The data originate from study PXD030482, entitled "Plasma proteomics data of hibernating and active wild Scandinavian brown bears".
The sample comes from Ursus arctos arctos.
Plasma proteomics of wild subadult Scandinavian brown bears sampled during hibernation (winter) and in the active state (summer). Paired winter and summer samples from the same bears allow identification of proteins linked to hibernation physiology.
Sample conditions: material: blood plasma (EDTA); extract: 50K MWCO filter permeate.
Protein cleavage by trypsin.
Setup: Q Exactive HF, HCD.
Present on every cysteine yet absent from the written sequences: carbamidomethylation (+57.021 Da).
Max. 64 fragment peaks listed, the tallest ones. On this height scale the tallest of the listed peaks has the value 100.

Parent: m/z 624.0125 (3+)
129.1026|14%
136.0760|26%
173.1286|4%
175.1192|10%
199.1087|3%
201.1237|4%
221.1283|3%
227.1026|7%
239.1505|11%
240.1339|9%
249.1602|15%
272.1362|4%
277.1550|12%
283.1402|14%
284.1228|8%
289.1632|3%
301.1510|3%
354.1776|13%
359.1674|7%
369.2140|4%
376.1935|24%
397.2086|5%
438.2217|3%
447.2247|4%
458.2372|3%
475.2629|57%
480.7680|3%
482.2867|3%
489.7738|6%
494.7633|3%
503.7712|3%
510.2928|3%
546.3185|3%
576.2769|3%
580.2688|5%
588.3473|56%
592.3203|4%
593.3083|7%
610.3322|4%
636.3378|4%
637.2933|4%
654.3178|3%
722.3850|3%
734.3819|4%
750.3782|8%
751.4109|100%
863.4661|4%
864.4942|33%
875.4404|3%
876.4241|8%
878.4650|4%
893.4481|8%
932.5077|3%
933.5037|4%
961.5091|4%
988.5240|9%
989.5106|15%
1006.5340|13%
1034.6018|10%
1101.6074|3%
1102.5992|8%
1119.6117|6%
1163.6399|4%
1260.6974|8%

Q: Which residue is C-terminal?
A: Arginine, R.

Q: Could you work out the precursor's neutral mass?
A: It is 1869.016 Da, since (m/z − 1.00728) × 3 gives that value.

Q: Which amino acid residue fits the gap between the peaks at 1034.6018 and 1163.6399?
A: Measured gap 129.0381 versus residue mass 129.0426: a match to glutamate (E).

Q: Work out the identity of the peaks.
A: y1 +R = 175.1192; y2 +N = 289.1632; y3 +S = 376.1935; y4 +V = 475.2629; y5 +L = 588.3473; y6 +Y = 751.4109; y7 +I = 864.4942; y9 +GL = 1034.6018; y10 +E = 1163.6399; y11 +P = 1260.6974; b6 = 610.3322; b9 +PEG = 893.4481; b9(2+) = 447.2247; b10 +L = 1006.5340; b10(2+) = 503.7712; b11 +I = 1119.6117; y2-NH3 = 272.1362; y3-NH3 = 359.1674; y4-NH3 = 458.2372; y6-NH3 = 734.3819; b2-H2O = 239.1505; b2-NH3 = 240.1339; b6-H2O = 592.3203; b6-NH3 = 593.3083; b9-H2O = 875.4404; b9-NH3 = 876.4241; b9-H2O(2+) = 438.2217; b10-H2O = 988.5240; b10-NH3 = 989.5106; b10-H2O(2+) = 494.7633; b11-H2O = 1101.6074; b11-NH3 = 1102.5992; internal-PE-CO = 199.1087; internal-PE = 227.1026; internal-IY-CO = 249.1602; internal-IY = 277.1550; internal-PGQ = 283.1402; internal-PEG = 284.1228; internal-VSN = 301.1510; internal-PGQA = 354.1776; internal-PEGL = 397.2086; internal-PEGLI = 510.2928; Y immonium = 136.0760

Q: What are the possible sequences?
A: QKPGQAPEGLIYLVSNR - 99%

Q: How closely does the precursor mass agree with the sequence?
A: From the calculated m/z, 624.0109, an error of +2.6 ppm follows.